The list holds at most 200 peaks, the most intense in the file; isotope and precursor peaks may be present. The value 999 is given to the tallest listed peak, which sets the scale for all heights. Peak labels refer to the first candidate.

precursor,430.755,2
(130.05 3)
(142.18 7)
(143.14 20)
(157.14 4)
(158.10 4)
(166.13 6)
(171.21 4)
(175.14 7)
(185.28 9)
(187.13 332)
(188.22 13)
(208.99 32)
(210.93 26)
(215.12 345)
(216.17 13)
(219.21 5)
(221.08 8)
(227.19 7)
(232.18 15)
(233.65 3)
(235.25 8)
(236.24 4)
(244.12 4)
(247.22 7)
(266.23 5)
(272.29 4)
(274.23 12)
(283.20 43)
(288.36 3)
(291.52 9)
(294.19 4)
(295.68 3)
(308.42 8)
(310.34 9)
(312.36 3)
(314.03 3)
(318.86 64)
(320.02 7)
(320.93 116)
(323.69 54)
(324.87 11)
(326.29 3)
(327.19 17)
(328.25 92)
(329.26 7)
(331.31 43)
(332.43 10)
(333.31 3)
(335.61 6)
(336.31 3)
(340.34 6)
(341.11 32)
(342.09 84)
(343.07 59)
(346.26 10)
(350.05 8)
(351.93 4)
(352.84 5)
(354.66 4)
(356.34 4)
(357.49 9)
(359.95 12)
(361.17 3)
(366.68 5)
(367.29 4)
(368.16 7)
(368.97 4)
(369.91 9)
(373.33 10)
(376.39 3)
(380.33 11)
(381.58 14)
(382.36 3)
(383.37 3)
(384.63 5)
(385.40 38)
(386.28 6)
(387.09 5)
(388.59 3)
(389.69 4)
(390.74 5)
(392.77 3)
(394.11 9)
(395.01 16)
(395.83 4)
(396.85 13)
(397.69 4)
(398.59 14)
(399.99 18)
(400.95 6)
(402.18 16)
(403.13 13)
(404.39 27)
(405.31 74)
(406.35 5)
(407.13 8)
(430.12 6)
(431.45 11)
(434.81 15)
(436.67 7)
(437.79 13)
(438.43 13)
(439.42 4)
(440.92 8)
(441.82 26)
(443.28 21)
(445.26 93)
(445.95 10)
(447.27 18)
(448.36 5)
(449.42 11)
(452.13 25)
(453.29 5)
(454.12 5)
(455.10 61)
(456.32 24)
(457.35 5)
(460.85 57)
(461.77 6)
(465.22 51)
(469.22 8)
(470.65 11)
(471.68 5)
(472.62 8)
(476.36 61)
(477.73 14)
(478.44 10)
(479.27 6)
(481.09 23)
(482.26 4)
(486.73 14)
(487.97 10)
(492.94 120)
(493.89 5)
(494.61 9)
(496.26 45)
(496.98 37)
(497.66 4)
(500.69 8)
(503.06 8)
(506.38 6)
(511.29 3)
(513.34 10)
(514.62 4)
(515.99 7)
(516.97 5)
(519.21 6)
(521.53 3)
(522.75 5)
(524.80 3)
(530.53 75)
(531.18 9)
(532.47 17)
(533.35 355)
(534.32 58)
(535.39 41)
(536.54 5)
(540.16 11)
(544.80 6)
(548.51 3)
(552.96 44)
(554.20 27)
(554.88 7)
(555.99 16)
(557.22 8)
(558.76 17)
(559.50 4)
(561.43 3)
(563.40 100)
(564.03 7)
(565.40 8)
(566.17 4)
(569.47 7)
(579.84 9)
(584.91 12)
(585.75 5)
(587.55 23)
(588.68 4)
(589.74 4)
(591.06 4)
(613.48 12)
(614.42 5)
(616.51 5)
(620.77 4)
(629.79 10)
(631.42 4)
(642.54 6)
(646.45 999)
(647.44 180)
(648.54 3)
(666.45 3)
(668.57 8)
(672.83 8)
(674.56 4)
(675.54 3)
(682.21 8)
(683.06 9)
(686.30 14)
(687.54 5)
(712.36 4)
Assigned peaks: y3 +MVR 405.31; y4 +A 476.36; y5 +G 533.35; y6 +L 646.45; b2 +TL 215.12; b3 +L 328.25; b4 +G 385.40; b5 +A 456.32; a2 187.13; b4 isotope 386.28; y3 isotope 406.35; b5 isotope 457.35; y5 isotope 534.32; y6 isotope 647.44
Peptide call: TLLGAMVR [near certain, 99%]
PTMs: none
Monoisotopic mass: 859.4950 Da
Bond coverage: 4 of 7
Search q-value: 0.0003

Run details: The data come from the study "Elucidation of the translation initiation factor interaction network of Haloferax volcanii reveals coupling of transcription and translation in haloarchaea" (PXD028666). The sample was sourced from Haloferax volcanii. Sample conditions: material: cytoplasmic extract, nickel affinity eluate; extract: His6-tag co-affinity isolation, tryptic digest. The proteins had been digested by trypsin. Data were collected with CID fragmentation on LTQ Orbitrap Velos. The fragment scans are low resolution (about ±0.5 m/z).